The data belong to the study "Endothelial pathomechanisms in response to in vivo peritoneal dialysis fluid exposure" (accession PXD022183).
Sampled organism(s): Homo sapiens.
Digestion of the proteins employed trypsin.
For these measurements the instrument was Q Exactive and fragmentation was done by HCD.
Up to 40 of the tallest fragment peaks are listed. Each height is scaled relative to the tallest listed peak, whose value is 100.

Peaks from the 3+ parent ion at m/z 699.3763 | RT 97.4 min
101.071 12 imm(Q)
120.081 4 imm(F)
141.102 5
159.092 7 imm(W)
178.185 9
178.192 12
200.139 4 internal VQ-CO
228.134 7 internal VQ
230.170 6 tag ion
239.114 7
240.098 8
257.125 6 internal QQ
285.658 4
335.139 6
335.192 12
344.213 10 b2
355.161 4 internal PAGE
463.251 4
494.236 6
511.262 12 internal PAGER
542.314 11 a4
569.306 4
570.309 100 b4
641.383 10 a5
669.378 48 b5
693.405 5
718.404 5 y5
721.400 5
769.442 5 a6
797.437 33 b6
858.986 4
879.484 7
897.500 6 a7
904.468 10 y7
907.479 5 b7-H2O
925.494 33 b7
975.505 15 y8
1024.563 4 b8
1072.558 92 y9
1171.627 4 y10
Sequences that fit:
1. [TMT6plex]-GGPEVQQVPAGERPLWF 0.99
Formula: C94[13C]4H147N24[15N]O26
Theoretical neutral mass: 2095.1054 Da
Matched intensity: 82%
Bond coverage: 9 of 16
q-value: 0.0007
Species: Homo sapiens